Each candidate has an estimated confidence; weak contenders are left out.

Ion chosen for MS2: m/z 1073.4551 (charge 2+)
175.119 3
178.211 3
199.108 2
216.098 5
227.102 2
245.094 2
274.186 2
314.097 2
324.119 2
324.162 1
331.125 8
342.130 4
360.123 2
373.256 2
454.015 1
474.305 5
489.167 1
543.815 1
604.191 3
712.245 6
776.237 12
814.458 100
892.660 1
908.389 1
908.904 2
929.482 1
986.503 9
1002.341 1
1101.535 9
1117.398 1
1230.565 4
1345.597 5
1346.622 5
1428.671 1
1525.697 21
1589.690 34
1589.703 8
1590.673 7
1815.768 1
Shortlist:
- SQDPEPM[Oxidation]DEDGDPGWTVVR	99%
Chemical formula: C89H132N24O36S | Calculated mass: 2144.8957 Da | Precursor mass error: -0.0 ppm | Share of listed intensity explained: 82% | Bonds covered: 13 of 18 | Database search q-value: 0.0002 | Source protein: Pre-rRNA-processing protein TSR2 homolog (LOC113492973, A0A7E5VE19) | Order taken from the database: S1-Q2, P4-E5, P6-M7, P13-W15
Explained peaks:
175.119,y1
199.108,int. PE-CO
216.098,b2
227.102,int. PE
245.094,int. PM[Oxidation]
274.186,y2
314.097,b3-NH3
324.119,int. DPE-H2O
331.125,b3
342.130,int. DPE
360.123,int. PM[Oxidation]D
373.256,y3
474.305,y4
489.167,int. EPM[Oxidation]D
604.191,int. PM[Oxidation]DED
814.458,y7
908.389,y16^2
929.482,y8
986.503,y9
1101.535,y10
1230.565,y11
1345.597,y12
1525.697,y14-CH4SO
1589.690,y14
1815.768,y16

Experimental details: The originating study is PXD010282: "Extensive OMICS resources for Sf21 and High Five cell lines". Species in the dataset: Spodoptera frugiperda and Trichoplusia ni. Conditions of this sample: strain: High Five; material: cells; extract: tryptic peptides, high pH reversed-phase prefractionated; method: MaxQuant Andromeda peak list, HCD FTMS. Digestion protease: trypsin. Processing: isotope clusters collapsed and converted to charge 1; other peaks left as measured.